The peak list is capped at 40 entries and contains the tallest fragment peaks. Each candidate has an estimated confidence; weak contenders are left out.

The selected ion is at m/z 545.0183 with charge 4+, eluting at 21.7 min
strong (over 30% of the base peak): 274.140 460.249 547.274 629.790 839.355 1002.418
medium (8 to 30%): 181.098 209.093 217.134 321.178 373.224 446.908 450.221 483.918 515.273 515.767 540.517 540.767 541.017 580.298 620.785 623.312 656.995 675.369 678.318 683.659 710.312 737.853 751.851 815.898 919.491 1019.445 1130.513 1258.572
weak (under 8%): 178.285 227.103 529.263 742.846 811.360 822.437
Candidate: [Gln->pyro-Glu]-QPTERDEYKQPFKPESSK, probability 99%
Elemental formula: C96H145N25O33 | Theoretical neutral mass: 2176.0437 Da | Error: +0.2 ppm | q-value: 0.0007 | Measured neutral mass: 2176.044 Da
Fragment ions: {"a2": 181.098, "b2": 209.093, "int(PE)": 227.103, "y5++": 274.140, "y3": 321.178, "int(PFK)": 373.224, "y11+++": 446.908, "y4": 450.221, "y8++": 460.249, "y9-H2O++": 515.273, "y9-NH3++": 515.767, "y5-H2O": 529.263, "parent-H2O++++": 540.517, "parent-NH3++++": 540.767, "parent-NH3++++ M+1": 541.017, "y5": 547.274, "y14+++": 580.298, "b10-H2O++": 620.785, "y15+++": 623.312, "b10++": 629.790, "y16+++": 656.995, "y6": 675.369, "b11++": 678.318, "b6": 710.312, "b12-H2O++": 742.846, "b12++": 751.851, "a7": 811.360, "b13++": 815.898, "y7": 822.437, "b7": 839.355, "y8": 919.491, "b8": 1002.418, "b9": 1130.513, "b10": 1258.572}

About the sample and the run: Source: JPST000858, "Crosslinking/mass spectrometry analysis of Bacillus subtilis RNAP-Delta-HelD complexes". Experimental condition: organism: Bacillus subtilis; material: purified RNA polymerase complex; genotype: RNAP from helD and rpoE (delta) deletion strain; treatment: HelD added; extract: SEC-enriched crosslinked peptides; fraction: SEC fraction 9. Digestion of the proteins employed trypsin. Instrument for these spectra: Orbitrap Fusion Lumos.